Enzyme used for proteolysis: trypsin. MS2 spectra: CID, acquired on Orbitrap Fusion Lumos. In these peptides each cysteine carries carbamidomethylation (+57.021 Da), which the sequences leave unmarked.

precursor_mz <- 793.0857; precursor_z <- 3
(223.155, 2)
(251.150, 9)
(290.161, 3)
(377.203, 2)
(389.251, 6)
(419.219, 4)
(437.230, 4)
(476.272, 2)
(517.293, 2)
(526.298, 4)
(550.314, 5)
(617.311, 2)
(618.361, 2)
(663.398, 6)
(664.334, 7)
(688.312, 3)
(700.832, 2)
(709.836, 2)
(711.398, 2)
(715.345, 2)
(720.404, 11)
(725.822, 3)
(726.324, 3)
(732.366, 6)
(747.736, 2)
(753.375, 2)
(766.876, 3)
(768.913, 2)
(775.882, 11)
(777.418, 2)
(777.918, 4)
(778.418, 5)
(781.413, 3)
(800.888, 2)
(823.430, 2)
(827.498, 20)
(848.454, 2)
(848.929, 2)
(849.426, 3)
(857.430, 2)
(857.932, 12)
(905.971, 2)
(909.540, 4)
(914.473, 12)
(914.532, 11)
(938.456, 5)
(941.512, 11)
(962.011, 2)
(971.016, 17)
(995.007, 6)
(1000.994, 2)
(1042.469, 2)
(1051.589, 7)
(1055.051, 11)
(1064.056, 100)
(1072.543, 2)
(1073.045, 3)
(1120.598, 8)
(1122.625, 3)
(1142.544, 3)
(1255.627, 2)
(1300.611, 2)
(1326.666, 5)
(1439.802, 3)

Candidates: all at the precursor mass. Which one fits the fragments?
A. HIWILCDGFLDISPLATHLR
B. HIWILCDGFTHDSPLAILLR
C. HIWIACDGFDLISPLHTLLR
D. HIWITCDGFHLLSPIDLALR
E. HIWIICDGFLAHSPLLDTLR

Best fit: E

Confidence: high
Marked peaks: 223.155 a2, 251.150 b2, 389.251 y3, 419.219 b3-H2O, 437.230 b3, 517.293 y9-H2O++, 526.298 y9++, 550.314 b4, 618.361 y11++, 663.398 b5, 711.398 y13-H2O++, 720.404 y13++, 732.366 b12++, 766.876 b13-H2O++, 768.913 y14-H2O++, 775.882 b13++, 777.918 y14++, 778.418 y14++ isotope, 823.430 b6, 827.498 y7, 848.929 y15-H2O++, 849.426 y15-NH3++, 857.932 y15++, 914.473 y16++, 914.532 y8, 938.456 b7, 962.011 y17-H2O++, 971.016 y17++, 995.007 b17++, 1051.589 y9, 1055.051 y18-H2O++, 1064.056 y18++, 1120.598 y19++, 1122.625 y10, 1142.544 b9, 1255.627 b10, 1326.666 b11, 1439.802 y13